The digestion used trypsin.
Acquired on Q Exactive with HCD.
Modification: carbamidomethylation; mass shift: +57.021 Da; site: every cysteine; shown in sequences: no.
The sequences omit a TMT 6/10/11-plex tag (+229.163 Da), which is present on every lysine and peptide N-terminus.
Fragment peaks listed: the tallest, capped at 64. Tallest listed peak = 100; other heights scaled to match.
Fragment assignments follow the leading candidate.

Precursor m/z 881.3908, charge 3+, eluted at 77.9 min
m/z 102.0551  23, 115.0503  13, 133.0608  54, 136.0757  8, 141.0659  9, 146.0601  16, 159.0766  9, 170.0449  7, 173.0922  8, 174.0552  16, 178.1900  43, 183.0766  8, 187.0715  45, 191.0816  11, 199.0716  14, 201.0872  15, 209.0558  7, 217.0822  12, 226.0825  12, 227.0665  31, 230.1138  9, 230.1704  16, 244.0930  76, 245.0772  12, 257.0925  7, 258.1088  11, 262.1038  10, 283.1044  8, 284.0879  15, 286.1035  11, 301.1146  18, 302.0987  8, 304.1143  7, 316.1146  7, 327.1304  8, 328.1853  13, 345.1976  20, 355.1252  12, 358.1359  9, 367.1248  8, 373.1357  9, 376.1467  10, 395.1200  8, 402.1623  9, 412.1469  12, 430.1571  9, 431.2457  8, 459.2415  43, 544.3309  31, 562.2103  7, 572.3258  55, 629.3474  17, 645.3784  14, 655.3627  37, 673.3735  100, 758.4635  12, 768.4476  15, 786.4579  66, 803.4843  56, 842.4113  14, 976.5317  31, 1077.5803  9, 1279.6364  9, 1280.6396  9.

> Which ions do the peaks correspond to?
* 133.0608 = y1 +N
* 262.1038 = y2 +E
* 376.1467 = y4 +GG
* 562.2103 = y6 +GE
* 345.1976 = b1 +D
* 459.2415 = b2 +N
* 572.3258 = b3 +L
* 673.3735 = b4 +T
* 786.4579 = b5 +L
* 976.5317 = b6 +W[+3.9949]
* 1077.5803 = b7 +T
* 1279.6364 = b9 +SD
* 115.0503 = y1-H2O
* 244.0930 = y2-H2O
* 245.0772 = y2-NH3
* 301.1146 = y3-H2O
* 302.0987 = y3-NH3
* 358.1359 = y4-H2O
* 655.3627 = b4-H2O
* 768.4476 = b5-H2O
* 431.2457 = a2
* 544.3309 = a3
* 645.3784 = a4
* 758.4635 = a5
* 159.0766 = GE-CO internal
* 173.0922 = EA-CO internal
* 183.0766 = EA-H2O internal
* 187.0715 = GE internal
* 199.0716 = DT-H2O internal
* 201.0872 = EA internal
* 217.0822 = DT internal
* 230.1138 = TQ internal
* 258.1088 = EAG internal
* 286.1035 = TSD-H2O internal
* 304.1143 = TSD internal
* 316.1146 = DEA internal
* 373.1357 = GDEA internal
* 402.1623 = DTQG internal
* 430.1571 = QGDE internal
* 102.0551 = imm E
* 230.1704 = tag ion
* 1280.6396 = b9 13C

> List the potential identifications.
* DNLTLW[+3.9949]TSDTQGDEAEAGEGGEN (confidence 0.90)

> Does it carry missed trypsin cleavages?
No missed sites.

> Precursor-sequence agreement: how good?
Error +1.5 ppm vs. calculated m/z 881.3895.

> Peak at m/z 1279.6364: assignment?
The ion b9 gives the peak at m/z 1279.6364; it corresponds to the first 9 residues (DNLTLWTSD), charge 1+.